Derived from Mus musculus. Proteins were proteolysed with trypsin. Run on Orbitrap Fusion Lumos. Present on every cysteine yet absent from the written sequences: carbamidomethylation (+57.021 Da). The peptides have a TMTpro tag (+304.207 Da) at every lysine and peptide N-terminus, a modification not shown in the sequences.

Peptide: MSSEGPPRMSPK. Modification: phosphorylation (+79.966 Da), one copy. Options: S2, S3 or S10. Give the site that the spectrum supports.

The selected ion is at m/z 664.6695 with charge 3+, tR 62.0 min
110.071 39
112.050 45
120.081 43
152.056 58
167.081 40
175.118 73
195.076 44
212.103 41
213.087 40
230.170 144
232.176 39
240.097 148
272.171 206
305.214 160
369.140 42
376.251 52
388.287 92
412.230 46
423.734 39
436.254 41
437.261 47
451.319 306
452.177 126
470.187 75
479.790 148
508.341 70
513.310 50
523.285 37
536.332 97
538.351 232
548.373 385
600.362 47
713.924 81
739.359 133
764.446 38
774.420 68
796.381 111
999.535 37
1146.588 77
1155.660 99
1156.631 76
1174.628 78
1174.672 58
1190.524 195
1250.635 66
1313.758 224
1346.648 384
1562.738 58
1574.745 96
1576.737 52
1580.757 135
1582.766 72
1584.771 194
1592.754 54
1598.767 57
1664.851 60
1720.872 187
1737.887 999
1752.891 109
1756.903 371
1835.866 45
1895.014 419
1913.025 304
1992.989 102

The modification sits at S10, so the peptide is MSSEGPPRMS(ph)PK. Fits S10, not S3: b4 at 739.359, b5 at 796.381 and b8 at 1146.588. The evidence from b4 at 739.359, b5 at 796.381 and b8 at 1146.588 fits S10 and not S2.

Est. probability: 0.99
Fragment assignments:
305.214: intact tag
436.254: b1
451.319: y1
523.285: b2
548.373: y2
739.359: b4
796.381: b5
1146.588: b8
1155.660: y8-H3PO4
1346.648: b10-H3PO4